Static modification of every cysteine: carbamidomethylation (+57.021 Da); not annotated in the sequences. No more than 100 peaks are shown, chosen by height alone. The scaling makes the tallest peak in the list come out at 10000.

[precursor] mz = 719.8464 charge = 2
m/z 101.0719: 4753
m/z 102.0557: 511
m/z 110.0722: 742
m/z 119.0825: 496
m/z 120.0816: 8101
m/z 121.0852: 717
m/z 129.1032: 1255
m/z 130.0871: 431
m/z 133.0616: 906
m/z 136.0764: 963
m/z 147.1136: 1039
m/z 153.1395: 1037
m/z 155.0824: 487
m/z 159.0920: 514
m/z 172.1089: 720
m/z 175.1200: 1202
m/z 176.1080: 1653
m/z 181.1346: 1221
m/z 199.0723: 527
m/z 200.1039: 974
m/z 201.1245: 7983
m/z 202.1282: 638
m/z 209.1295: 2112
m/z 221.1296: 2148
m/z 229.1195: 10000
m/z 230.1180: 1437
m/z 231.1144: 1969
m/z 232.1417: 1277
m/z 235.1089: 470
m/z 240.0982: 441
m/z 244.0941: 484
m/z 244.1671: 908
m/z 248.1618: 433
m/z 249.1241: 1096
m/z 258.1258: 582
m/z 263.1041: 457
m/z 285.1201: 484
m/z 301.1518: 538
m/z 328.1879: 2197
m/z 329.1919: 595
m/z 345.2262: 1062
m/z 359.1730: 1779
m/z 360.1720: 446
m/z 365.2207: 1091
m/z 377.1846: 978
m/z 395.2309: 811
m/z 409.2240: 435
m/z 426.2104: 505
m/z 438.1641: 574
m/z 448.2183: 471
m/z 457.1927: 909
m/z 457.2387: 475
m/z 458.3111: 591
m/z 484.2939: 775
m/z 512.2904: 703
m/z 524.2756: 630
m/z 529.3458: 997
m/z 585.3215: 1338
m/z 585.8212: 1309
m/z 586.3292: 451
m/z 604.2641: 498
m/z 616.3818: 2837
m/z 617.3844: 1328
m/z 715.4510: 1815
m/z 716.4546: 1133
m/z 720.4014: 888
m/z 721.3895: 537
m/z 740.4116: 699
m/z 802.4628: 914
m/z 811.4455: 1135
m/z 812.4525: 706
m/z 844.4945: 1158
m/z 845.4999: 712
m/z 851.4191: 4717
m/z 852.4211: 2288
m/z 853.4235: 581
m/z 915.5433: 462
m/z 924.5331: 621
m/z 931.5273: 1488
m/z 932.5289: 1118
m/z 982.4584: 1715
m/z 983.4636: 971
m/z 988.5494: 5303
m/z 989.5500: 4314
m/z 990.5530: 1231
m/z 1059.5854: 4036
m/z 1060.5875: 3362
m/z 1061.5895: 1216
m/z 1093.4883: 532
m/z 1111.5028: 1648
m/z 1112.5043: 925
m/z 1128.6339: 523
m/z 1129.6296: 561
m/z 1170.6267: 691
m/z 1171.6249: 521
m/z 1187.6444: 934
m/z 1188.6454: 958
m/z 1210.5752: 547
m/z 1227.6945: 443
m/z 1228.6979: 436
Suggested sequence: DLVEMPTEEFTK, probability 99%
PTMs: none
Molecular formula: C63H99N13O23S
Precursor error: +5.9 ppm
Matched intensity: 37%
Residues whose order the peaks leave open: D1-L2, P6-E8
Ions assigned:
147.1136  y1
248.1618  y2
395.2309  y3
524.2756  y4
851.4191  y7
426.2104  y7 2+
982.4584  y8
1111.5028  y9
1210.5752  y10
229.1195  b2
328.1879  b3
129.1032  y1-H2O
130.0871  y1-NH3
1093.4883  y9-H2O
201.1245  a2
457.1927  internal PTEE
604.2641  internal PTEEF
102.0557  imm. E
120.0816  imm. F
121.0852  imm. F iso1
202.1282  a2 iso1
329.1919  b3 iso1
852.4211  y7 iso1
853.4235  y7 iso2
983.4636  y8 iso1
1112.5043  y9 iso1

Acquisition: Source organism: Candida albicans. Experimental condition: material: isolated mitochondria; extract: FASP trypsin digest. The protein sample was treated with trypsin for digestion. Peptides were fragmented with HCD and the spectra were recorded on LTQ Orbitrap Elite.